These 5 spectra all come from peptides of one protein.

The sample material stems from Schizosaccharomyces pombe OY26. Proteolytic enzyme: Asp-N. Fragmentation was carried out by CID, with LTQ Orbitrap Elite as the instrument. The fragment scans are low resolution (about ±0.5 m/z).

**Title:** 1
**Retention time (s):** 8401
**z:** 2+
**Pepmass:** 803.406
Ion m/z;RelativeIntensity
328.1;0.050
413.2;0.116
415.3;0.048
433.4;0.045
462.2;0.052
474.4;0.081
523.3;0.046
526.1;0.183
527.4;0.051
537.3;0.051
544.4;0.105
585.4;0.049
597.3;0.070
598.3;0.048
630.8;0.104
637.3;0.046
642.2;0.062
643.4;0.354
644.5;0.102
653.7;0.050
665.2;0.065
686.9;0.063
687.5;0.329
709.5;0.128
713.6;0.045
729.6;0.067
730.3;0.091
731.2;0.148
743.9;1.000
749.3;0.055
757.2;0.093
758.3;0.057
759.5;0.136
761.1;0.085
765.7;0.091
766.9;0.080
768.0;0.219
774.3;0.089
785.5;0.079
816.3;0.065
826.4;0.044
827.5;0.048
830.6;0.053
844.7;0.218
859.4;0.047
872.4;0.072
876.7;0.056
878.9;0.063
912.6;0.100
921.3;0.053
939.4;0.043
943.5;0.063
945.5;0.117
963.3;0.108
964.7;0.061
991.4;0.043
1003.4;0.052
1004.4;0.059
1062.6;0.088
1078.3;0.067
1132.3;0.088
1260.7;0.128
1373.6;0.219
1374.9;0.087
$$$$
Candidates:
1. (+42.01)-SVDSLVSC(+57.02)LEQLIT	almost certain
Identified fragments: 413.2 (b(4)-H2O), 474.4 (y(4)), 526.1 (b(5)-H2O), 544.4 (b(5)), 585.4 (y(5)-H2O), 643.4 (b(6)), 644.5 (b(6) iso1), 730.3 (b(7)), 859.4 (y(7)-NH3), 872.4 (b(8)-H2O), 945.5 (y(8)-H2O), 963.3 (y(8)), 1003.4 (b(9)), 1062.6 (y(9)), 1132.3 (b(10)), 1260.7 (b(11)), 1373.6 (b(12))

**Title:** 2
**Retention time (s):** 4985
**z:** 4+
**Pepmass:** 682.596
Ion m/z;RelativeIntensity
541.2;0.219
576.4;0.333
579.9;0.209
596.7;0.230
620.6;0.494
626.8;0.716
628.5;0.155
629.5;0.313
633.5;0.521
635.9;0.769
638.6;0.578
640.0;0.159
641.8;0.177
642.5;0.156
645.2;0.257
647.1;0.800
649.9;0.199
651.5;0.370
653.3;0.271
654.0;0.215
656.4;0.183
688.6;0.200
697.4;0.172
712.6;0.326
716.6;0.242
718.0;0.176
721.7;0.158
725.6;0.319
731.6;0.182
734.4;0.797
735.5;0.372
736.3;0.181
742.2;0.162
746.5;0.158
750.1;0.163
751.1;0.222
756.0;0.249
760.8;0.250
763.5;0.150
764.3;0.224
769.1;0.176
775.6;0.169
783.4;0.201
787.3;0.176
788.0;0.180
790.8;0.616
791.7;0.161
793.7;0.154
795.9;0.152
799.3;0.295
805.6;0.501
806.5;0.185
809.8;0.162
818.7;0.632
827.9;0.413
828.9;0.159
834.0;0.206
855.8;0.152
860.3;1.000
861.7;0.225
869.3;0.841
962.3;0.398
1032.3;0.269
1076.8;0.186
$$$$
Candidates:
1. DDLKLVEHQEVSNGATWASALQSTK	almost certain
Identified fragments: 576.4 (y(5)), 654.0 (b(11) 2+), 697.4 (b(12) 2+), 734.4 (y(7)), 735.5 (y(7) iso1), 805.6 (y(8)), 806.5 (y(8) iso1), 818.7 (b(15) 2+), 869.3 (b(16) 2+), 962.3 (b(17) 2+), 1076.8 (b(20) 2+)

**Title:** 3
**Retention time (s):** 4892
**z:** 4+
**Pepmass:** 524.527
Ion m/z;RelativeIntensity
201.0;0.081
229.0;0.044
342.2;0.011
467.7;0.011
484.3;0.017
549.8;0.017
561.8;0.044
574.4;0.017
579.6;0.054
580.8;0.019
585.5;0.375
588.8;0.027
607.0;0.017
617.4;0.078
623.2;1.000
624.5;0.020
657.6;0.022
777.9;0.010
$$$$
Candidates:
1. DLLAKIQTNMYETAKAER	almost certain
Identified fragments: 201.0 (a(2)), 229.0 (b(2)), 342.2 (b(3)), 561.8 (y(14) 3+), 585.5 (y(15) 3+), 623.2 (y(16) 3+), 657.6 (y(11) 2+)

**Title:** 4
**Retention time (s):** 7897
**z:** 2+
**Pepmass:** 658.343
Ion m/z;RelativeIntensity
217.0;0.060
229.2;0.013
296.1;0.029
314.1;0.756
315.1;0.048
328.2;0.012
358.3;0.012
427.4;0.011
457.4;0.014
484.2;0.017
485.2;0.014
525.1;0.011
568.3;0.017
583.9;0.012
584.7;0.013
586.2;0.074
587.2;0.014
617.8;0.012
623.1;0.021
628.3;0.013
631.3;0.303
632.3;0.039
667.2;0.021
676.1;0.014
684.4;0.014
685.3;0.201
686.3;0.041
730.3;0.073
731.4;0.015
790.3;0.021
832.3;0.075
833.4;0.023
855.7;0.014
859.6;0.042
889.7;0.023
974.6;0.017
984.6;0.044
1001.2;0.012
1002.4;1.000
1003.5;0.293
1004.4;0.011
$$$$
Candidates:
1. DLVEEVFGIPPT	almost certain
Identified fragments: 217.0 (y(2)), 296.1 (y(3)-H2O), 314.1 (y(3)), 484.2 (y(5)), 586.2 (b(5)), 587.2 (b(5) iso1), 631.3 (y(6)), 632.3 (y(6) iso1), 667.2 (b(6)-H2O), 685.3 (b(6)), 686.3 (b(6) iso1), 730.3 (y(7)), 731.4 (y(7) iso1), 832.3 (b(7)), 833.4 (b(7) iso1), 984.6 (b(9)-H2O), 1002.4 (b(9)), 1003.5 (b(9) iso1)

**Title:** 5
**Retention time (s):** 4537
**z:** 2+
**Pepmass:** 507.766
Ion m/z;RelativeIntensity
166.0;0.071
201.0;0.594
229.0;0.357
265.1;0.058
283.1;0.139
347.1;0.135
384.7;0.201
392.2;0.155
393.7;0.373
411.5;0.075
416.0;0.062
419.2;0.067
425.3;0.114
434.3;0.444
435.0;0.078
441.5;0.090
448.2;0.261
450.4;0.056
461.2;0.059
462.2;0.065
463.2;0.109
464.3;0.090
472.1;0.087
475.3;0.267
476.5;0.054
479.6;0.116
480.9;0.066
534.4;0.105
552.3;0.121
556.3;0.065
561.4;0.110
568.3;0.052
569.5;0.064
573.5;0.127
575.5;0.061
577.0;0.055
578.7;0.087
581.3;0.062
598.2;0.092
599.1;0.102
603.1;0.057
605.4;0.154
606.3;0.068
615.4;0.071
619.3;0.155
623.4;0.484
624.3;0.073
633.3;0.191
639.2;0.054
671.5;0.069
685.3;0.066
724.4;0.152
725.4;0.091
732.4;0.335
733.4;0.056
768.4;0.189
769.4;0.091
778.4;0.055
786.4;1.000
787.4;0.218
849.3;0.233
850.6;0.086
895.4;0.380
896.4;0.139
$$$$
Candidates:
1. DLYARIYT	almost certain
Identified fragments: 201.0 (a(2)), 229.0 (b(2)), 265.1 (y(2)-H2O), 283.1 (y(2)), 392.2 (b(3)), 393.7 (y(6) 2+), 448.2 (b(7) 2+), 450.4 (y(7) 2+), 463.2 (b(4)), 552.3 (y(4)), 619.3 (b(5)), 623.4 (y(5)), 624.3 (y(5) iso1), 732.4 (b(6)), 733.4 (b(6) iso1), 768.4 (y(6)-H2O), 786.4 (y(6)), 787.4 (y(6) iso1), 895.4 (b(7)), 896.4 (b(7) iso1)

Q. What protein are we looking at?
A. Putative proline--tRNA ligase C19C7.06 (prs1, O60155).

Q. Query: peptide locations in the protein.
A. SVDSLVSCLEQLIT (2-15), DDLKLVEHQEVSNGATWASALQSTK (16-40), DLVEEVFGIPPT (96-107), DLYARIYT (382-389), DLLAKIQTNMYETAKAER (599-616).

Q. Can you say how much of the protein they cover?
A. 11% coverage, from 77 of 716 residues.